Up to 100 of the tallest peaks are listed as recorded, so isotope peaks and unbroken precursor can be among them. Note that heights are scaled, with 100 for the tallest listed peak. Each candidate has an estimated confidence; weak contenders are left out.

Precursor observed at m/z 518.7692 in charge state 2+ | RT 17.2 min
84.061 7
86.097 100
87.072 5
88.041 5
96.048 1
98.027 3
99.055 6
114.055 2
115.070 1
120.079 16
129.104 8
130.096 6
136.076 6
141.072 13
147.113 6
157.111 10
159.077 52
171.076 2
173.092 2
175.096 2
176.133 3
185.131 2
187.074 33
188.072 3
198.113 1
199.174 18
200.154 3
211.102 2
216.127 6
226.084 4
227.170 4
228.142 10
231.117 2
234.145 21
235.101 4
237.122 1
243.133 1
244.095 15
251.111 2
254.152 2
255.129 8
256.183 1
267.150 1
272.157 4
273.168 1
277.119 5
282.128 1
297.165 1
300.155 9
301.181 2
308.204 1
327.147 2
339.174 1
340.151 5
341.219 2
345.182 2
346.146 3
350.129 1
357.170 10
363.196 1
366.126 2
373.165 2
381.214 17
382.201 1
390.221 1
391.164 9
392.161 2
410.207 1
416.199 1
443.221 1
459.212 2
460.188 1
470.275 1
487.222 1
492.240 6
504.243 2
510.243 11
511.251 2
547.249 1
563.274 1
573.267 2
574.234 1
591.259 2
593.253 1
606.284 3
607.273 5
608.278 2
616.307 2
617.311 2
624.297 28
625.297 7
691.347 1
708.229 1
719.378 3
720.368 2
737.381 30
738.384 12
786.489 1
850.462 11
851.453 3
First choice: DALLNEFSK
Match confidence: 99%
Molecular formula: C46H73N11O16 | Calculated mass: 1035.5237 Da | Error: +0.2 ppm | Bond coverage: 6 of 8 | Specificity: one end was not made by the enzyme | Order not fixed by the main ion series: D1-A2, N5-E6
Peak annotations:
* 86.097 = imm L/I
* 88.041 = a1
* 120.079 = imm F
* 129.104 = y1-18
* 147.113 = y1
* 159.077 = a2
* 185.131 = internal AL
* 187.074 = b2
* 226.084 = internal NE-18
* 234.145 = y2
* 244.095 = internal NE
* 272.157 = a3
* 277.119 = internal EF
* 300.155 = b3
* 341.219 = internal LLN
* 363.196 = y3-18
* 381.214 = y3
* 391.164 = internal NEF
* 392.161 = internal NEF isotope
* 492.240 = y4-18
* 504.243 = internal LNEF
* 606.284 = y5-18
* 607.273 = y5-17
* 608.278 = y5-17 isotope
* 624.297 = y5
* 625.297 = y5 isotope
* 719.378 = y6-18
* 737.381 = y6
* 738.384 = y6 isotope
* 850.462 = y7
* 851.453 = y7 isotope

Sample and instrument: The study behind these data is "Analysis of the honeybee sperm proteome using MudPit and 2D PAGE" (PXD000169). The sample was taken from Apis mellifera. Experimental condition: material: sperm; time: adult male, 2-3 weeks after emergence; method: MudPIT, strong cation exchange then C18, Agilent QTOF. Proteolysis: trypsin.